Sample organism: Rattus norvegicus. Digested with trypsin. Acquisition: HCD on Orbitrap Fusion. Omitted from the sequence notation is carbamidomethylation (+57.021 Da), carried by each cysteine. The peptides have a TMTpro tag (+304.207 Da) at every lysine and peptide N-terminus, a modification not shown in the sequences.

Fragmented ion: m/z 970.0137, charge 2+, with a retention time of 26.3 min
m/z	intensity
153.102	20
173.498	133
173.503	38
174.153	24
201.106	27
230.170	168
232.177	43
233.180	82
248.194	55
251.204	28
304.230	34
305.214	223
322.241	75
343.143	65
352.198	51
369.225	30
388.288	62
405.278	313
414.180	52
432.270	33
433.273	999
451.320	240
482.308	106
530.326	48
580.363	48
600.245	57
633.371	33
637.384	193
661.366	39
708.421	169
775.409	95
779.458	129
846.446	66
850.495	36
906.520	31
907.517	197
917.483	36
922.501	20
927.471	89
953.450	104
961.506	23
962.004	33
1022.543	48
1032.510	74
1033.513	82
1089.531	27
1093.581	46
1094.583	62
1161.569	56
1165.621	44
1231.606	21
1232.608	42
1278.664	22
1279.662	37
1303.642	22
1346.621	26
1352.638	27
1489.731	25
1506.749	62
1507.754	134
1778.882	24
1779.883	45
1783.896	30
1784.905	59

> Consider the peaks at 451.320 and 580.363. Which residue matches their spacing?
Observed 129.043, residue mass 129.043, matched to glutamate (E).

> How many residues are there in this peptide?
It contains 14 residues.

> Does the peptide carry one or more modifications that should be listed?
No modifications to list.

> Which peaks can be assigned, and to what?
451.320 -> y1+, 580.363 -> y2+, 637.384 -> y3+, 708.421 -> y4+, 779.458 -> y5+, 850.495 -> y6+, 907.517 -> y7+, 1022.543 -> y8+, 1093.581 -> y9+, 1278.664 -> y11+, 1506.749 -> y13+, 433.273 -> b1+, 530.326 -> b2+, 661.366 -> b3+, 775.409 -> b4+, 846.446 -> b5+, 917.483 -> b6+, 1032.510 -> b7+, 1089.531 -> b8+, 1231.606 -> b10+, 1489.731 -> y13-NH3+, 405.278 -> a1+, 633.371 -> a3+, 961.506 -> parent-NH3++, 343.143 -> internal-PMN, 414.180 -> internal-PMNA, 600.245 -> internal-PMNAAD, 305.214 -> tag ion, 962.004 -> parent-NH3++ isotope, 1033.513 -> b7+ isotope, 1094.583 -> y9+ isotope

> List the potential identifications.
QPMNAADGAAAGEK
Confidence: very high

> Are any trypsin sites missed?
No missed sites.

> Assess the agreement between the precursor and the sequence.
Using the theoretical m/z of 970.0136, one obtains an error of +0.1 ppm.

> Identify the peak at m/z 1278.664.
Assignment for m/z 1278.664: y11+, i.e. the last 11 residues (NAADGAAAGEK), charge 1+.

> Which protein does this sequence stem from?
Amino acid transporter heavy chain SLC3A2 (Slc3a2, Q794F9), residues 22 to 35.